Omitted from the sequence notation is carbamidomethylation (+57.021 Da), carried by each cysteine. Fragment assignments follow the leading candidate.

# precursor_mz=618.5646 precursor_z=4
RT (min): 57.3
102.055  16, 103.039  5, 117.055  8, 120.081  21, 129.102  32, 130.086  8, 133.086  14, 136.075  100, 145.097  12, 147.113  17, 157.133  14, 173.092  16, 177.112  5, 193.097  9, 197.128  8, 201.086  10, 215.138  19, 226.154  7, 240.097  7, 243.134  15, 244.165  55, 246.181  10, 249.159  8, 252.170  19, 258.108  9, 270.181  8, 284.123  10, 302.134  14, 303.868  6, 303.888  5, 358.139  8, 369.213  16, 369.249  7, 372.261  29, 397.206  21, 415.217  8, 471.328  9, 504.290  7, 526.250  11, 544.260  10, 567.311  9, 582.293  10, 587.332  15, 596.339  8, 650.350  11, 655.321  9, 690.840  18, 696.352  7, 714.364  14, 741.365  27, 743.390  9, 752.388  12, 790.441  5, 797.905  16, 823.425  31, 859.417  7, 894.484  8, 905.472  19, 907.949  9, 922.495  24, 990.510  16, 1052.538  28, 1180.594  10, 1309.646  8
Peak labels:
- a1, 102.055
- immonium F, 120.081
- y1-H2O, 129.102
- y1-NH3, 130.086
- immonium Y, 136.075
- internal TA-CO, 145.097
- y1, 147.113
- internal TA, 173.092
- internal LT-H2O, 197.128
- internal AE, 201.086
- internal LT, 215.138
- y2-H2O, 226.154
- internal EQ-H2O, 240.097
- internal IE, 243.134
- y2, 244.165
- internal EQ, 258.108
- b3-H2O, 284.123
- b3, 302.134
- y3, 372.261
- b4-H2O, 397.206
- b4, 415.217
- y4, 471.328
- b5-H2O, 526.250
- b5, 544.260
- y9-NH3^2, 582.293
- y10^2, 655.321
- y11^2, 690.840
- b7-H2O, 696.352
- b7, 714.364
- y12^2, 741.365
- y6, 790.441
- y13^2, 797.905
- b8-H2O, 859.417
- y7, 905.472
- y15^2, 907.949
- b9, 990.510
- y8, 1052.538
- y9, 1180.594
- y10, 1309.646
Sequences that fit:
1) ETAIELGYLTAEQFDEW[+3.9949]VKPK (good)
Modifications: oxidation to kynurenine on W17; Mass error: +1.0 ppm; Taxon: Homo sapiens; Precursor neutral mass: 2470.229 Da; Order not shown by the fragments: E1-A3, E16-W17

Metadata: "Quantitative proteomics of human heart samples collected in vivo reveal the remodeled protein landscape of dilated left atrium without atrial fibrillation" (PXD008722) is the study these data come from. The specimen is from Homo sapiens. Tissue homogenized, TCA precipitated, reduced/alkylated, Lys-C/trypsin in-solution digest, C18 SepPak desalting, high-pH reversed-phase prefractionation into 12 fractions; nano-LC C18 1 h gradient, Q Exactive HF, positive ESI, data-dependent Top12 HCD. Recorded for this sample: material: right atrium biopsy; clinical group: mitral valve regurgitation; fraction: 1. Digestion: trypsin. Which fragmentation method? HCD.